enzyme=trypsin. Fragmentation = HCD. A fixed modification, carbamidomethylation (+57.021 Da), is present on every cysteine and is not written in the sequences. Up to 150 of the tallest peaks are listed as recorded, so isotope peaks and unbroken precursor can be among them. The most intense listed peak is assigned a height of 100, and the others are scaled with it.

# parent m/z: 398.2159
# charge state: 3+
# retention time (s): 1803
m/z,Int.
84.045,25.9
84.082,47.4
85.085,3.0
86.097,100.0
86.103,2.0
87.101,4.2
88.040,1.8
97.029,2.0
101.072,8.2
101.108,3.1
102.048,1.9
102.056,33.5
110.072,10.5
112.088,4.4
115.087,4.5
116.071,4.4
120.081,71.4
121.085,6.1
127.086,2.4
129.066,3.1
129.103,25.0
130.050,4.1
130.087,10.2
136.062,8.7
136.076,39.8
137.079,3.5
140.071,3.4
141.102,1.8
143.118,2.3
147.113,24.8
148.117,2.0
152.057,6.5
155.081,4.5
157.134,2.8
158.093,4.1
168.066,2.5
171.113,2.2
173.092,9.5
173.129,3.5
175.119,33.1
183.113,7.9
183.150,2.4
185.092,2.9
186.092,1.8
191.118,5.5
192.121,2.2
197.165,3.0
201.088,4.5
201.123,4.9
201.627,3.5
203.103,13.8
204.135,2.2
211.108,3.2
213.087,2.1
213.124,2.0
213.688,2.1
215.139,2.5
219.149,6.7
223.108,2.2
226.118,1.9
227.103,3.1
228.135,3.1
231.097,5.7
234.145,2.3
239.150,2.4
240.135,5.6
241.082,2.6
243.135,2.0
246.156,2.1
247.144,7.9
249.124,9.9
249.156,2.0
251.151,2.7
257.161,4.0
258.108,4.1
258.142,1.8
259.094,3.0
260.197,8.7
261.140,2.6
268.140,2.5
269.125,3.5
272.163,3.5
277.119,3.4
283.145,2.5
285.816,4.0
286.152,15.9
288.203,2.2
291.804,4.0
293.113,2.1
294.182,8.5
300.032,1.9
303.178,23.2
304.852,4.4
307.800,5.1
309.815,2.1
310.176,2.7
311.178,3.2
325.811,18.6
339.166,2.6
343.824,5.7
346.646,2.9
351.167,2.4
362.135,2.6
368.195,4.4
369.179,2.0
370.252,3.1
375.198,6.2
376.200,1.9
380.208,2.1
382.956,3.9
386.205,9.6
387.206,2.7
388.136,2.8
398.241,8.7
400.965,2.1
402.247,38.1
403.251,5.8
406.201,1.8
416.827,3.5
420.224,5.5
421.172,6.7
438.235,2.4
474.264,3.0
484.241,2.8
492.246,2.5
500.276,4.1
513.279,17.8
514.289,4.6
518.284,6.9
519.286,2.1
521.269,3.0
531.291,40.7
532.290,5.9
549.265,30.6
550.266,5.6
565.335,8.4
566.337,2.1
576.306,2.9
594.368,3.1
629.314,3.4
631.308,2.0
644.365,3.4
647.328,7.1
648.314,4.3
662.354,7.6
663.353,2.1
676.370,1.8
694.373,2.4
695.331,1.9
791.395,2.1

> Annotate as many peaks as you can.
86.097 L/I immonium; 120.081 b2-H2O++; 84.082 K-NH3 immonium; 531.291 y4+; 136.076 Y immonium; 402.247 y3+; 102.056 E immonium; 175.119 y1+; 549.265 b4+; 84.045 E-H2O immonium; 303.178 y2+; 513.279 y4-H2O+; 286.152 y2-NH3+; 386.205 b3+; 101.072 Q immonium; 662.354 b5+; 421.172 int. QEY; 532.290 y4+ M+1; 403.251 y3+ M+1; 240.135 b2-NH3+; 550.266 b4+ M+1; 368.195 b3-H2O+; 112.088 R-NH3 immonium; 87.101 L/I immonium M+1; 158.093 y1-NH3+; 257.161 b2+; 137.079 Y immonium M+1; 201.627 y3++; 101.108 a1+; 85.085 K-NH3 immonium M+1; 521.269 a4+; 185.092 b3-NH3++; 387.206 b3+ M+1; 239.150 b2-H2O+; 663.353 b5+ M+1; 791.395 b6+; 369.179 b3-NH3+; 406.201 int. EYL

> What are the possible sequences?
KQEYLEVQR (99%)

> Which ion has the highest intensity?
m/z 86.097: L/I immonium, the immonium ion of leucine or isoleucine.

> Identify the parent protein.
Hepatocyte growth factor-regulated tyrosine kinase substrate (HGS, O14964), residues 521 to 529.

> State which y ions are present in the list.
y1, y2, y3 and y4.

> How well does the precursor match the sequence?
Against the calculated m/z of 398.2155, the error is +0.9 ppm.